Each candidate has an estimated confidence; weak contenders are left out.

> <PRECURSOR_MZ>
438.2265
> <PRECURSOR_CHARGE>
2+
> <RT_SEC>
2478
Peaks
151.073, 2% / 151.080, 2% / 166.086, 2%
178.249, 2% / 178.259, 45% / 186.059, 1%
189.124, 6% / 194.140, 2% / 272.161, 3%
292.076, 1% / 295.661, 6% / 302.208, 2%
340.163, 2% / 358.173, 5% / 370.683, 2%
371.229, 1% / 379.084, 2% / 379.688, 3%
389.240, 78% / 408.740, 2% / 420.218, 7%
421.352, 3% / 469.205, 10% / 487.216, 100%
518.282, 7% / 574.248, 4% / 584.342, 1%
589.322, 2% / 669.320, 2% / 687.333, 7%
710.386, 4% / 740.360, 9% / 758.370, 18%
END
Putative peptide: GQTAESLAV
P(correct): 99%
Mods: none; Chemical formula: C36H62N10O15; Theoretical neutral mass: 874.4396 Da; Source protein: NADPH oxidase 2 (CYBB, P04839); Organism: Homo sapiens; Order taken from the database: G1-T3
Interpreted peaks:
y2 189.124
y3 302.208
y4 389.240
y5 518.282
y6 589.322
b4 358.173
b5 487.216
b6 574.248
b7 687.333
b8 758.370
y4-H2O 371.229
b4-H2O 340.163
b5-H2O 469.205
b7-H2O 669.320
b8-H2O 740.360
internal SLA 272.161

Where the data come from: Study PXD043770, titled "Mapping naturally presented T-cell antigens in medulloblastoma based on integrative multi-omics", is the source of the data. Source species: Homo sapiens. Experimental condition: material: brain tumor tissue; clinical group: medulloblastoma; extract: HLA class I immunoprecipitation (W6/32). Peptides analyzed as is, no protease digest. MS instrument: Orbitrap Fusion Lumos | fragmentation: CID.